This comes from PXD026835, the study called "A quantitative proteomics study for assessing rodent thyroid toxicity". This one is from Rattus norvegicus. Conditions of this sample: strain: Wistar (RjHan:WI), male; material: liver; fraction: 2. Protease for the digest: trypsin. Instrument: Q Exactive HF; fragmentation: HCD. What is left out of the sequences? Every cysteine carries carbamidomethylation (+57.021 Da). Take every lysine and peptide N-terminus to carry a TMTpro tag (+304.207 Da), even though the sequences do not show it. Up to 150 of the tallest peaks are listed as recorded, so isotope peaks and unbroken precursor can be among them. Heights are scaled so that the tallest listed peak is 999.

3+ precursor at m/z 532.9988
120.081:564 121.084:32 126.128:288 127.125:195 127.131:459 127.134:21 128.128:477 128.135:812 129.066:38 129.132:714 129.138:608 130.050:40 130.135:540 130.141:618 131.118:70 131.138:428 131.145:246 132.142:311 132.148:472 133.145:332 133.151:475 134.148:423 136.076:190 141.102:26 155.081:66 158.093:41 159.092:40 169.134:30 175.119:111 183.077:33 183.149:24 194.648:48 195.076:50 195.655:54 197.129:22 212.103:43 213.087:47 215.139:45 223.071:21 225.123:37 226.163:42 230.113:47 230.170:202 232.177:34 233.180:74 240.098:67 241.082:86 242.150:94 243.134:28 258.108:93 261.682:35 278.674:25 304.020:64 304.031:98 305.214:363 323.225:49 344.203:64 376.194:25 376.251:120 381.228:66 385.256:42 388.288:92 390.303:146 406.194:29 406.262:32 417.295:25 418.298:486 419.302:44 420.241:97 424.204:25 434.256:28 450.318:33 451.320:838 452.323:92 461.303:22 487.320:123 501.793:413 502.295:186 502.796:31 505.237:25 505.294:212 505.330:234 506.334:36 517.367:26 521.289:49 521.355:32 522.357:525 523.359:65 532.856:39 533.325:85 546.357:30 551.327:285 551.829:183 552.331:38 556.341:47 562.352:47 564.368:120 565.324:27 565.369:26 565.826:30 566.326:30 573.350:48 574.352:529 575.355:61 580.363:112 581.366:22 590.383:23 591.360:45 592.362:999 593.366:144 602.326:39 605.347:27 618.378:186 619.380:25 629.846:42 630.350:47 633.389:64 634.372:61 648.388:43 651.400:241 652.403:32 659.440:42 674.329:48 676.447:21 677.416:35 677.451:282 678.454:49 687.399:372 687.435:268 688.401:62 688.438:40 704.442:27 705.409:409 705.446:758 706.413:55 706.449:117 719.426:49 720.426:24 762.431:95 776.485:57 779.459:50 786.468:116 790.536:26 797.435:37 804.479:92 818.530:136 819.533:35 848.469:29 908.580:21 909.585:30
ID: ISSLLQEAK - 0.99
PTMs: only the fixed ones
Molecular formula: C59[13C]14H127N13[15N]4O21
Theoretical neutral mass: 1595.9744 Da
Error: +0.1 ppm
Backbone bonds with an ion: 8 of 8
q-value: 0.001
From protein: Formimidoyltransferase-cyclodeaminase (Ftcd, O88618)
Species: Rattus norvegicus
Measured neutral mass: 1595.975 Da
Order not shown by the fragments: none
Identified fragments: 592.362 [b3]; 451.320 [y1]; 128.135 [reporter ion]; 705.446 [b4]; 129.132 [reporter ion]; 130.141 [reporter ion]; 129.138 [reporter ion]; 130.135 [reporter ion]; 574.352 [b3-H2O]; 522.357 [y2]; 418.298 [b1]; 128.128 [reporter ion]; 133.151 [reporter ion]; 132.148 [reporter ion]; 127.131 [reporter ion]; 131.138 [reporter ion]; 134.148 [reporter ion]; 305.214 [whole tag]; 133.145 [reporter ion]; 132.142 [reporter ion]; 126.128 [reporter ion]; 677.451 [a4]; 687.435 [b4-H2O]; 131.145 [reporter ion]; 651.400 [y3]; 505.330 [b2]; 127.125 [reporter ion]; 390.303 [a1]; 593.366 [b3 13C]; 818.530 [b5]; 487.320 [b2-H2O]; 564.368 [a3]; 706.449 [b4 13C]; 762.431 [y4-NH3]; 242.150 [internal LQ]; 258.108 [internal QE]; 452.323 [y1 13C]; 240.098 [internal QE-H2O]; 381.228 [y4-H2O(2+)]; 523.359 [y2 13C]; 633.389 [y3-H2O]; 575.355 [b3-H2O 13C]; 634.372 [y3-NH3]; 779.459 [y4]; 678.454 [a4 13C]; 230.113 [internal QE-CO]; 419.302 [b1 13C]; 226.163 [y1(2+)]; 688.438 [b4-H2O 13C]; 506.334 [b2 13C]; 261.682 [y2(2+)]; 819.533 [b5 13C]; 652.403 [y3 13C]; 565.369 [a3 13C]; 790.536 [a5]; 127.134 [reporter ion]